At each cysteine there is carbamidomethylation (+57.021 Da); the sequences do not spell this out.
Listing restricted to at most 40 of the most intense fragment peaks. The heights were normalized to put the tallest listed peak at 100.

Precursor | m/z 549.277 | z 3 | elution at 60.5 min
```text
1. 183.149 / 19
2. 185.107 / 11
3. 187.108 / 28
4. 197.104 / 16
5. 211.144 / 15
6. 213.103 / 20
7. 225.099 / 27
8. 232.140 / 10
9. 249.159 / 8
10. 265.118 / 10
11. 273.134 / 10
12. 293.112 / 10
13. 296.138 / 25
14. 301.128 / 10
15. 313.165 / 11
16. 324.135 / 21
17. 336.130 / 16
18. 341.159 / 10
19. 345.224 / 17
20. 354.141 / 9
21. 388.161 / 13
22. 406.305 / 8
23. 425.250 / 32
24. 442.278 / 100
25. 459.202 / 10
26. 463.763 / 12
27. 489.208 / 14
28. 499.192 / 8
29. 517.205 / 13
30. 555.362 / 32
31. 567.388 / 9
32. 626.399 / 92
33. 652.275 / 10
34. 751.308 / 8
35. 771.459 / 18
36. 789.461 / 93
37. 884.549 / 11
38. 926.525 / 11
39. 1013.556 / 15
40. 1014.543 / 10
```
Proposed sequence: [Delta:H(2)C(2)]-QWYESHYALPLGR
Conf.: 85%
Not ruled out: another sequence or form (prob. 15%)
Modifications: an acetaldehyde adduct on the N-terminus
Calculated mass: 1644.8049 Da
Share of listed intensity explained: 77%
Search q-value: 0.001
Source protein: Small ribosomal subunit protein eS8 (RPS8, P62241)
Order not shown by the fragments: Q1-W2, Y3-E4, G12-R13
Interpreted peaks:
| m/z | ion |
|---|---|
| 442.278 | y4 |
| 789.461 | y7 |
| 626.399 | y6 |
| 555.362 | y5 |
| 425.250 | y4-17 |
| 225.099 | int(SH) |
| 324.135 | b2-17 |
| 183.149 | int(LP-28) |
| 345.224 | y3 |
| 336.130 | int(ESH-18) |
| 197.104 | int(SH-28) |
| 211.144 | int(LP) |
| 1013.556 | y9 |
| 517.205 | int(YESH) |
| 388.161 | int(SHY) |
| 463.763 | y8^2 |
| 926.525 | y8 |
| 313.165 | a2 |
| 341.159 | b2 |
| 232.140 | y2 |
| 265.118 | int(YE-28) |
| 301.128 | int(HY) |
| 273.134 | int(HY-28) |
| 459.202 | int(SHYA) |
| 293.112 | int(YE) |
| 354.141 | int(ESH) |

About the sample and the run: The protein sample was treated with trypsin for digestion. Note that the data were acquired on Q Exactive with HCD fragmentation.